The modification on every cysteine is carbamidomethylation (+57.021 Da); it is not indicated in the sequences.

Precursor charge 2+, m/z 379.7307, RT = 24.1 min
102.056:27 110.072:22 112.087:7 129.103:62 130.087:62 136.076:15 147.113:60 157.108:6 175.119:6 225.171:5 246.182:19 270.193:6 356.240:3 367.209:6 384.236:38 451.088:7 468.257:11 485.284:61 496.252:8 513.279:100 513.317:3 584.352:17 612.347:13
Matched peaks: 147.11 is y1 +K, 246.18 is y2 +V, 384.24 is b4, 513.28 is b5 +E, 612.35 is b6 +V, 129.10 is y1-H2O, 130.09 is y1-NH3, 367.21 is b4-NH3, 496.25 is b5-NH3, 356.24 is a4, 485.28 is a5, 584.35 is a6, 102.06 is imm E, 112.09 is imm R-NH3
Suggested sequence: RGVAEVK
Posterior probability: 95%
Modifications: none | Share of listed intensity explained: 86% | Source protein: SAM domain-containing protein (A0A5F5PKV4) | Protein's organism: Equus caballus | Precursor neutral mass: 757.447 Da | Order not shown by the fragments: R1-A4

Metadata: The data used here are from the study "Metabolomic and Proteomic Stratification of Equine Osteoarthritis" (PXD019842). In terms of species, the sample is from Equus caballus. Synovial fluid from horses with varying osteoarthritis severity was analysed by label-free proteomics, both native and after ProteoMiner depletion. The study aims to find protein markers that stratify osteoarthritis severity. Sample details: material: synovial fluid; extract: ProteoMiner depleted. The protein sample was treated with trypsin for digestion. Measured on Q Exactive.